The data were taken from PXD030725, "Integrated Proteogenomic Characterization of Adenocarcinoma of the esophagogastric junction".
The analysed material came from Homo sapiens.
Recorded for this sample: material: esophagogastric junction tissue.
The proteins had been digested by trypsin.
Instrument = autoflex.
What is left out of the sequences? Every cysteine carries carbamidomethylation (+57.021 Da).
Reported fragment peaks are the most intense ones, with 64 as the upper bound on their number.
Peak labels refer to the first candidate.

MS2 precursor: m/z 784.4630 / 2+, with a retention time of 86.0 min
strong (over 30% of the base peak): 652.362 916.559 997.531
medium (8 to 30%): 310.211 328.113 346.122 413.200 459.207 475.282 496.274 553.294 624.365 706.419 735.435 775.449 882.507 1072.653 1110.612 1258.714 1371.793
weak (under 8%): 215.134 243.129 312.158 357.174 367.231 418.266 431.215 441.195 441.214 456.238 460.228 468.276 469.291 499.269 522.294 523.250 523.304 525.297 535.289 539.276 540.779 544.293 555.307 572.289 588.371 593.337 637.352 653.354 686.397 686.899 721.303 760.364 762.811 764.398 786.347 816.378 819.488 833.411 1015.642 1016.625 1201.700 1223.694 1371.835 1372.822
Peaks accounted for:
| m/z | ion |
|---|---|
| 522.294 | y4+ |
| 593.337 | y5+ |
| 706.419 | y6+ |
| 916.559 | y8+ |
| 1072.653 | y10+ |
| 1201.700 | y11+ |
| 1258.714 | y12+ |
| 1371.793 | y13+ |
| 686.397 | y13++ |
| 310.211 | b3+ |
| 367.231 | b4+ |
| 496.274 | b5+ |
| 553.294 | b6+ |
| 652.362 | b7+ |
| 535.289 | b6-H2O+ |
| 468.276 | a5+ |
| 525.297 | a6+ |
| 624.365 | a7+ |
| 775.449 | p-H2O++ |
| 357.174 | internal LGEG |
| 686.899 | y13++ M+1 |
Peptide: PVLGEGVPILASFLR
Assignment confidence: firm
Other contenders: none
Modified residues: none | Chemical formula: C74H122N18O19 | Calculated monoisotopic mass: 1566.9134 Da | Mass error: -1.2 ppm | Intensity explained: 55% | Backbone bonds with an ion: 9 of 14 | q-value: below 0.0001 | From protein: Cullin-associated NEDD8-dissociated protein 1 (CAND1, Q86VP6) | Residues: 646-660 | Species: Homo sapiens